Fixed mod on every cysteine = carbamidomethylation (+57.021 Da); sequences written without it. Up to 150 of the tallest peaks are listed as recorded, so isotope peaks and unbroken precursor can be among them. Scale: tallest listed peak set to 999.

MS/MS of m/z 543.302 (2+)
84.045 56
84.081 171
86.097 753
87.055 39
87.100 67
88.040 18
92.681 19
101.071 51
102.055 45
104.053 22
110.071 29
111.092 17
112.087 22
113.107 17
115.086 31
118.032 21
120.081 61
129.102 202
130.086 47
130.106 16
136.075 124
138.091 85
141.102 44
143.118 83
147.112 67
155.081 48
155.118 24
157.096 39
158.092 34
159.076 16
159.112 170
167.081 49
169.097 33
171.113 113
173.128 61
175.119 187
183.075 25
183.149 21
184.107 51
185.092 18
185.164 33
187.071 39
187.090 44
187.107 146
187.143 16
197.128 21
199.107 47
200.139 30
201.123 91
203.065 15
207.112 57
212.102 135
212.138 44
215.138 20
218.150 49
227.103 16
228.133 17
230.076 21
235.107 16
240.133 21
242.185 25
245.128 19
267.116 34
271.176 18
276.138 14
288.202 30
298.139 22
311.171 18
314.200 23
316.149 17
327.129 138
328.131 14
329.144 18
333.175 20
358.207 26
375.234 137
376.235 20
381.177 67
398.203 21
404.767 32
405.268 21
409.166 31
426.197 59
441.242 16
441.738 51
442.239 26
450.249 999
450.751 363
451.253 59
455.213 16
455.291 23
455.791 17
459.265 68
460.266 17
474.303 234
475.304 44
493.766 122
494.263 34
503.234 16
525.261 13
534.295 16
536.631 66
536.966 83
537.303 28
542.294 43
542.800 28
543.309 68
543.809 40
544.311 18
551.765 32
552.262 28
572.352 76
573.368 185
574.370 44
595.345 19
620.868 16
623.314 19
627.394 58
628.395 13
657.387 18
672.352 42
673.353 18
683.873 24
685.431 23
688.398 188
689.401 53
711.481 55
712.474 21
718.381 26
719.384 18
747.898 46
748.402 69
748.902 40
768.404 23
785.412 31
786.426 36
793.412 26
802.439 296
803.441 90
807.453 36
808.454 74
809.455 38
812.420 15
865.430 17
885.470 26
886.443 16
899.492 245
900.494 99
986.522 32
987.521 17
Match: VSPNDVVSIR, firm, 99%
Modifications: none
Explained intensity: 61%
Backbone bonds with an ion: 9 of 9
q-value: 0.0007
Cleavage: one end was not made by the enzyme
Order not shown by the fragments: none
Annotation: [(175.12, "y1"), (288.20, "y2"), (375.23, "y3"), (474.30, "y4"), (573.37, "y5"), (688.40, "y6"), (802.44, "y7"), (899.49, "y8"), (450.25, "y8++"), (986.52, "y9"), (493.77, "y9++"), (187.11, "b2"), (398.20, "b4"), (158.09, "y1-NH3"), (271.18, "y2-NH3"), (358.21, "y3-NH3"), (785.41, "y7-NH3"), (441.24, "y8-H2O++"), (441.74, "y8-NH3++"), (169.10, "b2-H2O"), (381.18, "b4-NH3"), (159.11, "a2"), (534.30, "prec-H2O++"), (157.10, "internal SP-CO"), (167.08, "internal SP-H2O"), (173.13, "internal SI-CO"), (184.11, "internal PN-CO"), (185.09, "internal SP"), (201.12, "internal SI"), (212.10, "internal PN"), (230.08, "internal ND"), (327.13, "internal PND"), (329.14, "internal NDV"), (426.20, "internal PNDV"), (86.10, "imm(L/I)"), (87.06, "imm(N)"), (88.04, "imm(D)"), (112.09, "imm(R-NH3)"), (87.10, "imm(L/I) M+1"), (328.13, "internal PND M+1"), (376.24, "y3 M+1"), (442.24, "y8-NH3++ M+1"), (450.75, "y8++ M+1"), (451.25, "y8++ M+2"), (475.30, "y4 M+1"), (494.26, "y9++ M+1"), (574.37, "y5 M+1"), (689.40, "y6 M+1"), (803.44, "y7 M+1"), (900.49, "y8 M+1"), (987.52, "y9 M+1")]

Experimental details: The sample: method: data-dependent acquisition. The protein sample was treated with trypsin for digestion. Ions fragmented via HCD.